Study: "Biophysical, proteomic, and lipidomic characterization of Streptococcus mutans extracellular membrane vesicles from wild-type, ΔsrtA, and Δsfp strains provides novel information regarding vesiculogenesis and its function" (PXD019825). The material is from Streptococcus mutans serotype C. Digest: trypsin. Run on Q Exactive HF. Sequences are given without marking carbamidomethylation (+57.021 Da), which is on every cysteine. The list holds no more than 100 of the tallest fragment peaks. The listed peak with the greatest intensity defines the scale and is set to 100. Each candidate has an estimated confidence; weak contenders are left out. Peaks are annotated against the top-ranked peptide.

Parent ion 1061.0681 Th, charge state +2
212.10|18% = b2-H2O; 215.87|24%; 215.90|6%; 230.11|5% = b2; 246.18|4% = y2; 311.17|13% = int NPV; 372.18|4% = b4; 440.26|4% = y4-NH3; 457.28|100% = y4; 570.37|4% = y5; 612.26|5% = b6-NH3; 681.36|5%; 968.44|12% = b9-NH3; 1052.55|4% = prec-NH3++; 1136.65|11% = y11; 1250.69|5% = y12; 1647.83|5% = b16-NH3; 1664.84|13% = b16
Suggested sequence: QTAAQENKNPVDLAAIPNVK, 0.90
Mods: none; Elemental formula: C91H153N27O31; Calculated mass: 2120.1226 Da; Mass error: -0.4 ppm; Intensity explained: 86%; Bond coverage: 7 of 19; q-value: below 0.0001; Taxon: Streptococcus mutans; Precursor neutral mass: 2120.122 Da